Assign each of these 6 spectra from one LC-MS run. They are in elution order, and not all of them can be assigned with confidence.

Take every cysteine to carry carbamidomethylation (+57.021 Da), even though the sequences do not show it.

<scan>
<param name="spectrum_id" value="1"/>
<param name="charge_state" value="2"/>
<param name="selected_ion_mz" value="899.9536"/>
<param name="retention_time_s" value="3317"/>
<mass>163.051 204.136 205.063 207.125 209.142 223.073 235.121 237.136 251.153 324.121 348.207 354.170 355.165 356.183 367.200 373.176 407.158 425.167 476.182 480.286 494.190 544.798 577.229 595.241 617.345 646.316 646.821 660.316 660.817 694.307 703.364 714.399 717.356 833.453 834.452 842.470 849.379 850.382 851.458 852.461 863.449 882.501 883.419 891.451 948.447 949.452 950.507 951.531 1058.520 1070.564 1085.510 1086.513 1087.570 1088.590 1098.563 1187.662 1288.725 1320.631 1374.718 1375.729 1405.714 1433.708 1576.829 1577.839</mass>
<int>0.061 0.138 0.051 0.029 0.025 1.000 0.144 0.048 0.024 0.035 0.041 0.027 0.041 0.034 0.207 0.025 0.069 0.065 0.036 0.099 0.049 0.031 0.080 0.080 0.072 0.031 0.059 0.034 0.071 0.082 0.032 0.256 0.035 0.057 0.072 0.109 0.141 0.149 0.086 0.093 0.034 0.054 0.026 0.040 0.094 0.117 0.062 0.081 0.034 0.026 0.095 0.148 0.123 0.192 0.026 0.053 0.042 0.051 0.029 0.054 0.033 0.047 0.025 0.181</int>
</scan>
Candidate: AETTSTVHVHPHLYGK and a sodium ion in place of a proton (+21.982 Da), position not fixed by the fragments (probable)
Labelled peaks: y2 = 204.136 | b2-H2O = 205.063 | internal-HP-CO = 207.125 | internal-VH-CO = 209.142 | b2 = 223.073 | internal-HP = 235.121 | internal-VH = 237.136 | internal-HL = 251.153 | b3 = 324.121 | internal-PHL = 348.207 | y3 = 367.200 | b4-H2O = 407.158 | b4 = 425.167 | y4 = 480.286 | b5-H2O = 494.190 | b6-H2O = 595.241 | y5 = 617.345 | b12++ = 660.316 | b7-H2O = 694.307 | y6 = 714.399 | b8 = 849.379 | b8 M+1 = 850.382 | y7 = 851.458 | y7 M+1 = 852.461 | b9 = 948.447 | y9-NH3 = 1070.564 | b10 = 1085.510 | y14 = 1576.829

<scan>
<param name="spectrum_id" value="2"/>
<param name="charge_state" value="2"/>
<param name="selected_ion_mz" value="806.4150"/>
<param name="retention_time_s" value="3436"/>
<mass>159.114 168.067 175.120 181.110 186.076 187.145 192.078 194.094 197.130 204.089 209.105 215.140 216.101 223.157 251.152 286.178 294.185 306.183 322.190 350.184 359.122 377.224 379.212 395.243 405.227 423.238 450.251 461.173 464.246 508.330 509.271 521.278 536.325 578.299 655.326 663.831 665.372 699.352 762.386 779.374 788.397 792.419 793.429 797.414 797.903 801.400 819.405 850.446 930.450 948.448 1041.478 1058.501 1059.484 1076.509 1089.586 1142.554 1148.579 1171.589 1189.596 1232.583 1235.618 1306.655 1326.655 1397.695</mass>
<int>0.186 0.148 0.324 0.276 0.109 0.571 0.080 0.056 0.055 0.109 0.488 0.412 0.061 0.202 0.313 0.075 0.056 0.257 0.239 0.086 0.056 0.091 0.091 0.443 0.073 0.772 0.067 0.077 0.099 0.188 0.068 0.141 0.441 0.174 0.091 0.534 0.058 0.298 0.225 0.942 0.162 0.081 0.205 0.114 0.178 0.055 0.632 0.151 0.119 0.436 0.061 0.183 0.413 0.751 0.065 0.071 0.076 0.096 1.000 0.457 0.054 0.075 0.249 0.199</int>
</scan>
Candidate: TLAHLQEGPSS(-h2o)GSAFK (likely); else TLAHLQEGPSSGS(-h2o)AFK (unlikely); else TLAHLQEGPS(-h2o)SGSAFK (unlikely)
The doubt is over which residue is modified.
Labelled peaks (top candidate): internal-AH-CO = 181.110 | a2 = 187.145 | b2-H2O = 197.130 | internal-AH = 209.105 | b2 = 215.140 | internal-GSA = 216.101 | internal-HL-CO = 223.157 | internal-HL = 251.152 | b3 = 286.178 | y2 = 294.185 | internal-LAH = 322.190 | internal-HLQ = 379.212 | a4 = 395.243 | b4-H2O = 405.227 | b4 = 423.238 | internal-AHLQ = 450.251 | a5 = 508.330 | y5 = 509.271 | b5 = 536.325 | y6 = 578.299 | y13-NH3++ = 655.326 | y13++ = 663.831 | y14++ = 699.352 | y8 = 762.386 | b7 = 793.429 | prec-H2O++ = 797.414 | prec-NH3++ = 797.903 | y9-H2O = 801.400 | y9 = 819.405 | b8 = 850.446 | y10-H2O = 930.450 | y10 = 948.448 | y11-H2O = 1058.501 | y11-NH3 = 1059.484 | y11 = 1076.509 | y12-H2O = 1171.589 | y12 = 1189.596 | y13 = 1326.655 | y14 = 1397.695

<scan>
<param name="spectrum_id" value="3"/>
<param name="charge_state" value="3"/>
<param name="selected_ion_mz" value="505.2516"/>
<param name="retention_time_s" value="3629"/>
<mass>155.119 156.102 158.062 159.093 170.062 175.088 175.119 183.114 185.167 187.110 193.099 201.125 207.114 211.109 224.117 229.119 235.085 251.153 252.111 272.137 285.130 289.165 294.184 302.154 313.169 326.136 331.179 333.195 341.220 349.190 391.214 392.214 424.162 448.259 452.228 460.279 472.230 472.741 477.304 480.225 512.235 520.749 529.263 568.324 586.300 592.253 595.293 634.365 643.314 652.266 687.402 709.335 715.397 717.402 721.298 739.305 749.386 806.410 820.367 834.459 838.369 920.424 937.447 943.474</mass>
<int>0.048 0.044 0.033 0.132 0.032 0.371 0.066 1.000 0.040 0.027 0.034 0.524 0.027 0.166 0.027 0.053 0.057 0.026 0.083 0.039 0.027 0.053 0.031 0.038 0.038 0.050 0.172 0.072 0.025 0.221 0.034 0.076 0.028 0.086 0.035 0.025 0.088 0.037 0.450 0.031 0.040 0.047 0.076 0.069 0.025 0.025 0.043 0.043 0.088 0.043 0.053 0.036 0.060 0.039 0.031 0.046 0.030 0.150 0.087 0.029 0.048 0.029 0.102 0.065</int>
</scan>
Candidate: EVDINHGDSVVW(ox)K (likely)
Labelled peaks: immonium W = 159.093 | a2 = 201.125 | b2-H2O = 211.109 | b2 = 229.119 | b3-H2O = 326.136 | y2-H2O = 331.179 | y2 = 349.190 | internal-NHGD = 424.162 | y3 = 448.259 | y8++ = 472.230 | internal-DINH = 480.225 | y9-NH3++ = 520.749 | y9++ = 529.263 | y5 = 634.365 | y11++ = 643.314 | y6 = 749.386 | y7 = 806.410 | y8 = 943.474

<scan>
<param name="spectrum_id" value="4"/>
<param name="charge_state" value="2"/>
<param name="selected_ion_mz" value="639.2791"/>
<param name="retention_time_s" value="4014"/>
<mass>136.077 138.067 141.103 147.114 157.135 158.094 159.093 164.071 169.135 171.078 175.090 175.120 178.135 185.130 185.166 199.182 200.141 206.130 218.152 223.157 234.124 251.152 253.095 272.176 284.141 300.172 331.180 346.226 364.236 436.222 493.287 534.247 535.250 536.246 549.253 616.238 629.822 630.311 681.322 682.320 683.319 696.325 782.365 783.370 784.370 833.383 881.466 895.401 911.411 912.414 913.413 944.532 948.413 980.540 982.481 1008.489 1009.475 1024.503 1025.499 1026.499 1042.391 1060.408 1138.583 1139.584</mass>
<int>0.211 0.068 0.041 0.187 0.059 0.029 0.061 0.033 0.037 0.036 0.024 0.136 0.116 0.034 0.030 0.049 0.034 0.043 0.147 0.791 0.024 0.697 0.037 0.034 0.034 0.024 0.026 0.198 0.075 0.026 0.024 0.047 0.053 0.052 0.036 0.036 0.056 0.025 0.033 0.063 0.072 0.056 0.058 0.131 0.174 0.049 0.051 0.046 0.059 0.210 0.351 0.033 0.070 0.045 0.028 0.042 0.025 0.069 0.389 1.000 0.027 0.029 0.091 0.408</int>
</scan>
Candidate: (ac)-TWDHFTDDAK (possible)
Labelled peaks: y1 = 147.114 | immonium W = 159.093 | y2-H2O = 200.141 | y2 = 218.152 | y5 = 549.253 | y6 = 696.325 | y7 = 833.383 | y8 = 948.413 | b8-H2O = 1042.391 | b8 = 1060.408

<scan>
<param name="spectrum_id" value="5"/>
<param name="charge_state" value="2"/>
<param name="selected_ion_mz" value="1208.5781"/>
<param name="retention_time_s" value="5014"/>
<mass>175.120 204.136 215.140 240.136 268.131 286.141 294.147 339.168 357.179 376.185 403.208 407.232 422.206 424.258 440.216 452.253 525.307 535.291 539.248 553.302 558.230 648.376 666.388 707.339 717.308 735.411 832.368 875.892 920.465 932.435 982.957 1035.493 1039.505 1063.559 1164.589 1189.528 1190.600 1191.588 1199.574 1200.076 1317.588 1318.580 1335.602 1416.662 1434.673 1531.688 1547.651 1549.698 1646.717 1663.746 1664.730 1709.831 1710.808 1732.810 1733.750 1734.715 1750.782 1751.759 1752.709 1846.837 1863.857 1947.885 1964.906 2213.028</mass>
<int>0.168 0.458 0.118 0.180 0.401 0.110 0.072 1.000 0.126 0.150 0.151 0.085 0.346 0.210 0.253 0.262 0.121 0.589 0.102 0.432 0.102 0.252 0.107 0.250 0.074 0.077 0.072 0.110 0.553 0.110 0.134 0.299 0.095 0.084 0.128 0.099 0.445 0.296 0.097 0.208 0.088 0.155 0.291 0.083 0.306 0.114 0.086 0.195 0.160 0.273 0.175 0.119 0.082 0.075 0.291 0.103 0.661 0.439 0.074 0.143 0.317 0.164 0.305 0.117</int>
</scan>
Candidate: D(-h2o)GLALTLSNDVQGDDGRPAYGDGK (probable)
Backbone bonds with an ion: 15 of 23
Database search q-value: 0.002
Labelled peaks: y2 = 204.136 | internal-LT = 215.140 | a3 = 240.136 | b3 = 268.131 | b4 = 339.168 | y4 = 376.185 | a5 = 424.258 | b5 = 452.253 | a6 = 525.307 | b6-H2O = 535.291 | y5 = 539.248 | b6 = 553.302 | b7-H2O = 648.376 | b7 = 666.388 | y7 = 707.339 | b8-H2O = 735.411 | y16++ = 832.368 | y17++ = 875.892 | y9 = 920.465 | y18++ = 932.435 | y19++ = 982.957 | y10 = 1035.493 | y20++ = 1039.505 | b11-H2O = 1063.559 | y12-H2O = 1189.528 | prec-H2O++ = 1199.574 | prec-NH3++ = 1200.076 | y13-H2O = 1317.588 | y13-NH3 = 1318.580 | y13 = 1335.602 | y14-H2O = 1416.662 | y14 = 1434.673 | y15-H2O = 1531.688 | y15 = 1549.698 | y16-NH3 = 1646.717 | y16 = 1663.746 | b17 = 1709.831 | y17-NH3 = 1733.750 | y17 = 1750.782 | y18-NH3 = 1846.837 | y18 = 1863.857 | y19-NH3 = 1947.885 | y19 = 1964.906 | b22 = 2213.028

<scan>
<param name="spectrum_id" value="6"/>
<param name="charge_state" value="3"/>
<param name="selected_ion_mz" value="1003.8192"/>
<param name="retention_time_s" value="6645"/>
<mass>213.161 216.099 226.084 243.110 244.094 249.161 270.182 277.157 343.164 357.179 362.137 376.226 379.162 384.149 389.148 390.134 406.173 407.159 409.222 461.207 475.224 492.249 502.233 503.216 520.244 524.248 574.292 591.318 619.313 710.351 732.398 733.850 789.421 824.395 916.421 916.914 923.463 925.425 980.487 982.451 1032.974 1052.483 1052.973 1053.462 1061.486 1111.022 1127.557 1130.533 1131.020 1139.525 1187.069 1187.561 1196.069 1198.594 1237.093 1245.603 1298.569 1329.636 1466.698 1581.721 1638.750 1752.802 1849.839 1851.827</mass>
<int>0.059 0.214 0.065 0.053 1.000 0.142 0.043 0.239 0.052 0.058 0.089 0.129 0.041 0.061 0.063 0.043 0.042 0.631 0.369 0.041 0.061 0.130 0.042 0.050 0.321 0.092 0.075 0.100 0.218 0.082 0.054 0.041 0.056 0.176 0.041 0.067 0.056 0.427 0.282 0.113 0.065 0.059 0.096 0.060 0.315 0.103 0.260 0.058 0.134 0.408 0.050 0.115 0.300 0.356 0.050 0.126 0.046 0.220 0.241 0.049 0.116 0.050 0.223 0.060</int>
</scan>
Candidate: NQ(deam)YLVLGVGTNPNGDHMAFGVNSVDSFR (possible); else N(deam)QYLVLGVGTNPNGDHMAFGVNSVDSFR (possible)
The doubt is over which residue is modified.
Labelled peaks (top candidate): internal-LV = 213.161 | a2 = 216.099 | b2-H2O = 226.084 | b2 = 244.094 | internal-YL-CO = 249.161 | internal-VLG = 270.182 | internal-YL = 277.157 | internal-YLV = 376.226 | a3 = 379.162 | b3-H2O = 389.148 | b3-NH3 = 390.134 | b3 = 407.159 | y3 = 409.222 | a4 = 492.249 | b4-H2O = 502.233 | b4-NH3 = 503.216 | b4 = 520.244 | y4 = 524.248 | a5 = 591.318 | b5 = 619.313 | y6 = 710.351 | b6 = 732.398 | y13++ = 733.850 | b7 = 789.421 | y7 = 824.395 | y17-H2O++ = 916.421 | y17-NH3++ = 916.914 | y8 = 923.463 | y17++ = 925.425 | y9 = 980.487 | y18++ = 982.451 | y19++ = 1032.974 | y20-H2O++ = 1052.483 | y20-NH3++ = 1052.973 | y20++ = 1061.486 | y21++ = 1111.022 | y10 = 1127.557 | y22-NH3++ = 1131.020 | y22++ = 1139.525 | y23-H2O++ = 1187.069 | y23-NH3++ = 1187.561 | y23++ = 1196.069 | y11 = 1198.594 | y24-NH3++ = 1237.093 | y24++ = 1245.603 | y12 = 1329.636 | y13 = 1466.698 | y14 = 1581.721 | y15 = 1638.750 | y16 = 1752.802 | y17 = 1849.839

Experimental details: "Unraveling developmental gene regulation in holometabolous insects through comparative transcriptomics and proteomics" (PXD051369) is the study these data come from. Organism(s): Bombyx mori. Recorded for this sample: material: whole animal; time: egg, freshly laid (white); stage: egg. Enzyme: trypsin. Fragmentation was carried out by HCD, with Orbitrap Exploris 480 as the instrument.